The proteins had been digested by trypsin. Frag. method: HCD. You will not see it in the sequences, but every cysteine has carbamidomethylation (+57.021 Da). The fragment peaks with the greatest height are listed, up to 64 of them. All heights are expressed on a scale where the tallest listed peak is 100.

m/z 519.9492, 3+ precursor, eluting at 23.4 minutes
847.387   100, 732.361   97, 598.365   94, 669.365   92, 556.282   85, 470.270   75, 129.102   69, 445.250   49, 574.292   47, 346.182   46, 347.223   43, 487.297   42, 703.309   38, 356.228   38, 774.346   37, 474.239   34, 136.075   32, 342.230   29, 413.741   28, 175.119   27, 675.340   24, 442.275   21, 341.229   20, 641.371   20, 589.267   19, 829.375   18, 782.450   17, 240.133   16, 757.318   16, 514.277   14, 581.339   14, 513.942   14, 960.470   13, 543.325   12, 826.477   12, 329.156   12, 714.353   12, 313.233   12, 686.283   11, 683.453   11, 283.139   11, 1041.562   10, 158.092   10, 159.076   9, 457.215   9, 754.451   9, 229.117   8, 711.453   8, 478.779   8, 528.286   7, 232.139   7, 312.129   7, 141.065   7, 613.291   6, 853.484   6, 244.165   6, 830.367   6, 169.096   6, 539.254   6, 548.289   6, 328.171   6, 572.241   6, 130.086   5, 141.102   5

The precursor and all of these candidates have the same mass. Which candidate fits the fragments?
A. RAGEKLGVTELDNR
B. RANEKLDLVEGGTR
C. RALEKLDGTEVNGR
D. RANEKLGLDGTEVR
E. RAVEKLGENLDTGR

C, peptide RALEKLDGTEVNGR. b and y ions with a match: 2 for A, 1 for B, 16 for C, 1 for D and 4 for E.

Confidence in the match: 0.99
Peaks accounted for:
y1 175.119
y2 232.139
y3 346.182
y4 445.250
y5 574.292
y6 675.340
y7 732.361
y8 847.387
y9 960.470
b3 341.229
b4 470.270
b5 598.365
b6 711.453
b6 2+ 356.228
b7 826.477
b7 2+ 413.741
y1-NH3 158.092
y3-H2O 328.171
y3-NH3 329.156
y5-H2O 556.282
y7-H2O 714.353
y8-H2O 829.375
y8-NH3 830.367
b5-NH3 581.339
b6-H2O 2+ 347.223
b10-H2O 2+ 548.289
a3 313.233
a4 442.275
a6 683.453
prec-H2O 3+ 513.942
prec-NH3 3+ 514.277
int GT-H2O 141.065
int GT 159.076
int LD 229.117